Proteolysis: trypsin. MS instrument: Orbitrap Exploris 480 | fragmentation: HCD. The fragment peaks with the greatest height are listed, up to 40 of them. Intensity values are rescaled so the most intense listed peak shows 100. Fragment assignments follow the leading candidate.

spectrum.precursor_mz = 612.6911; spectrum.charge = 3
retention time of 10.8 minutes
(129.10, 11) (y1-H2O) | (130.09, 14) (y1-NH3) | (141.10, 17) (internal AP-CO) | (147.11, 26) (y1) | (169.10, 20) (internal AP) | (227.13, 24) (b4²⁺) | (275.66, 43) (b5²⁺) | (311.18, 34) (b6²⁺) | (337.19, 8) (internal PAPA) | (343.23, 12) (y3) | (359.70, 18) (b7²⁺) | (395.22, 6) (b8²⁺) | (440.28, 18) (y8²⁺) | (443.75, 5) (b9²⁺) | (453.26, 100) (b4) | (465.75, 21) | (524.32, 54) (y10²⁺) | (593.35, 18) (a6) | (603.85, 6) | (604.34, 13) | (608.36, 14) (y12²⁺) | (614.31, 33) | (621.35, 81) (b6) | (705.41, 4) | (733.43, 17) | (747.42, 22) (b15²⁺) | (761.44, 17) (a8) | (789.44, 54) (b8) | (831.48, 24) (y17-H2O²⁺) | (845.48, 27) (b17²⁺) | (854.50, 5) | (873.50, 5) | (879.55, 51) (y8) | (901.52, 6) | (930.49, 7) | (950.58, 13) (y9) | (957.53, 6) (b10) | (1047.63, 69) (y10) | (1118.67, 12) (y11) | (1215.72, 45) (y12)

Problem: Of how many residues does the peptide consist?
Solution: It has 18 residues.

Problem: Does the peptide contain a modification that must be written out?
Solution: No.

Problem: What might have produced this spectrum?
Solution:
1) RAPQPAPAPAPSRPVPVK (confident)

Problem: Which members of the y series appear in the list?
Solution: y1, y3, y8, y9, y10, y11 and y12.

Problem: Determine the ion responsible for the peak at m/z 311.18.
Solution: m/z 311.18 is labelled b6²⁺, which refers to the first 6 residues (RAPQPA), charge 2+.